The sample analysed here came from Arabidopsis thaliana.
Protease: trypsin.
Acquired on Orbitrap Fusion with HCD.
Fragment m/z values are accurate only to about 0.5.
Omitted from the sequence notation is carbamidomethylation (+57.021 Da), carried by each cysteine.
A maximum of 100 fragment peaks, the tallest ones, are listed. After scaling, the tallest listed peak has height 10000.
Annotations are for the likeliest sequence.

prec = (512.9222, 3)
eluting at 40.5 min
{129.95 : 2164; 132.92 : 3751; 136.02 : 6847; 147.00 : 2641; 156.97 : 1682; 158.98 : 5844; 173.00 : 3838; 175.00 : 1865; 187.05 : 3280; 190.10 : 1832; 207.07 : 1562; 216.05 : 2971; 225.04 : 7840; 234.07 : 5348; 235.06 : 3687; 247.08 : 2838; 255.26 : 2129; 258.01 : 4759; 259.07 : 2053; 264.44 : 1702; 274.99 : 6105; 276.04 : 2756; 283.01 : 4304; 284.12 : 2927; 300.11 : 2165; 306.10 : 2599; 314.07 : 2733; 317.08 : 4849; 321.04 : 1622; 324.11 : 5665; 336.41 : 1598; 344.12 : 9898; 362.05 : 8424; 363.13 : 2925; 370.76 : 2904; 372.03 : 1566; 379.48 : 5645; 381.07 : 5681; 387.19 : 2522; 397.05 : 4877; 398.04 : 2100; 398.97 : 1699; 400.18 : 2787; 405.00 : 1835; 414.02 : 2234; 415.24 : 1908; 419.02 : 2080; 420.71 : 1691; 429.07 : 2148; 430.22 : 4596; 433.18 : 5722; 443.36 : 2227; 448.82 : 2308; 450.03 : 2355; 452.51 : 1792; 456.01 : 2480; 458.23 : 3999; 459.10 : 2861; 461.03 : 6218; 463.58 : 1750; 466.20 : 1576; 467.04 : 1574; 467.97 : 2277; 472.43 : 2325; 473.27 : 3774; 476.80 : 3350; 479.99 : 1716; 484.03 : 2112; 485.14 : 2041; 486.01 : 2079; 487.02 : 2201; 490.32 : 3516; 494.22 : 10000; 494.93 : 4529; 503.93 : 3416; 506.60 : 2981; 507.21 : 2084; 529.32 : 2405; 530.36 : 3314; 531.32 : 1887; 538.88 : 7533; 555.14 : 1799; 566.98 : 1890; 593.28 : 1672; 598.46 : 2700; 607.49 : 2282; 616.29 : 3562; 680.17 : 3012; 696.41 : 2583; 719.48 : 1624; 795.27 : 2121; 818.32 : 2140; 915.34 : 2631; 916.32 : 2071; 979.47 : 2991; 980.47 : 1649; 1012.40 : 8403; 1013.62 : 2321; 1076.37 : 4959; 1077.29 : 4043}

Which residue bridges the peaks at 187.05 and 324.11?
The gap comes to 137.06. The residue that fits is histidine (H), residue mass 137.06.

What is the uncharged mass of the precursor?
M = (m/z − 1.00728) × 3 = 1535.745 Da.

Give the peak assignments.
147.00 = y1; 234.07 = y2; 381.07 = y3; 494.22 = y4; 593.28 = y5; 680.17 = y6; 795.27 = y7; 979.47 = y9; 490.32 = y9^2+; 1076.37 = y10; 538.88 = y10^2+; 607.49 = y11^2+; 719.48 = y13^2+; 187.05 = b2; 324.11 = b3; 461.03 = b4; 429.07 = b8^2+; 216.05 = y2-H2O; 306.10 = b3-H2O; 158.98 = a2; 980.47 = y9 isotope; 1077.29 = y10 isotope

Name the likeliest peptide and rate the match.
VSHHPPSDSVLM(+15.99)SK
Probability correct: 99%
Could also be: none found

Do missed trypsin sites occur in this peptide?
No site was missed.